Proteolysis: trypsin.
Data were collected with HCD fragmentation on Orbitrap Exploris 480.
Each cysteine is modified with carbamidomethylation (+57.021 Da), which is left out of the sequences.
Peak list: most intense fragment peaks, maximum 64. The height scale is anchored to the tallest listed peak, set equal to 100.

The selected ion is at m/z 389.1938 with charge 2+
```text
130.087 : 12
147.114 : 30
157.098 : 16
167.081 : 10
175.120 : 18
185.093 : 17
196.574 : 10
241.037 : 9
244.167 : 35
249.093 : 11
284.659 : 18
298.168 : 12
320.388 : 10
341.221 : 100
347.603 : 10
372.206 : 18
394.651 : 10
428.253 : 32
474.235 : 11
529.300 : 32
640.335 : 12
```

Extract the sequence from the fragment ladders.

The neutral mass of the precursor (m/z 389.1938, 2+) is 776.373 Da.

y series (read from the C-terminus; start 19.018, water plus a proton):
y1 147.114: +128.096 = K
y2 244.167: +97.053 = P
y3 341.221: +97.054 = P
y4 428.253: +87.032 = S
y5 529.300: +101.047 = T
Subtracting the last y ion from MH+: 248.08 = a mass that would fit M(+15.99) + T

These steps get as far as [248.08]TSPPK, leaving the gaps open.

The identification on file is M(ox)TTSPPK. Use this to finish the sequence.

- M(ox)T: calculated 248.083, observed 248.08
Calculated mass 776.374 Da; observed 776.373 Da.

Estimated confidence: 0.99
Matched peaks:
y1 +K 147.114
y2 +P 244.167
y3 +P 341.221
y4 +S 428.253
y5 +T 529.300
b2 +M(ox)T 249.093
y1-NH3 130.087
b2-CH4SO 185.093